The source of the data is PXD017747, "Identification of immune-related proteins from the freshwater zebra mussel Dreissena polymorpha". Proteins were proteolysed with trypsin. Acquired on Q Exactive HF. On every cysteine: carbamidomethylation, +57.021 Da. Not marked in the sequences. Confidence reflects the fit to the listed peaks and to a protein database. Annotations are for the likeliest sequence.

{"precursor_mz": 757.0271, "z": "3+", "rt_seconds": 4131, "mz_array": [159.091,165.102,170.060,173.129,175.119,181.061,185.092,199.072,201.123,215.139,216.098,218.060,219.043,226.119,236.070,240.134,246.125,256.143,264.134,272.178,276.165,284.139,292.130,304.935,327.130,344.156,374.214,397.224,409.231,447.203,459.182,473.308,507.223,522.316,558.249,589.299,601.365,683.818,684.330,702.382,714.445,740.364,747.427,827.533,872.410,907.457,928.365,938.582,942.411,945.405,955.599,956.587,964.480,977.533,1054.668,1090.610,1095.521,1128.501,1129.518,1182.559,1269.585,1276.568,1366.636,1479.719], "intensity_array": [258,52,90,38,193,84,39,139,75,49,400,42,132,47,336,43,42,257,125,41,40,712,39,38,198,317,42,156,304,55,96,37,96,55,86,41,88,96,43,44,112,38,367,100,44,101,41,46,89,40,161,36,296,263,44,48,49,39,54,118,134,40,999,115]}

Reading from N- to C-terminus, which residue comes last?
The residue is arginine (R).

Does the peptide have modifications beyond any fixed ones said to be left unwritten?
Nope.

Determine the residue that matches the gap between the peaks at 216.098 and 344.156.
A difference of 128.058 is observed; it matches glutamine (Q), residue mass 128.059.

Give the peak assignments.
* 175.119 = y1
* 409.231 = y3
* 522.316 = y4
* 747.427 = y6
* 374.214 = y6++
* 907.457 = y7
* 964.480 = y8
* 1095.521 = y9
* 1182.559 = y10
* 1269.585 = y11
* 1366.636 = y12
* 683.818 = y12++
* 1479.719 = y13
* 740.364 = y13++
* 216.098 = b2
* 344.156 = b3
* 507.223 = b4
* 199.072 = b2-NH3
* 327.130 = b3-NH3
* 185.092 = internal PS
* 218.060 = internal GC
* 226.119 = internal PQ
* 256.143 = internal PW-CO
* 264.134 = internal QY-CO
* 284.139 = internal PW
* 292.130 = internal QY
* 397.224 = internal PWL
* 447.203 = internal YPW
* 159.091 = Imm-W

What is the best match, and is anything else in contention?
1. SQQYPWLPSSMGCPQLPHR	99%

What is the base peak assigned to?
It is y12 at m/z 1366.636: the last 12 residues (PSSMGCPQLPHR), charge 1+.

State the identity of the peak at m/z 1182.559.
At m/z 1182.559 the ion is y10, which denotes the last 10 residues (SMGCPQLPHR), charge 1+.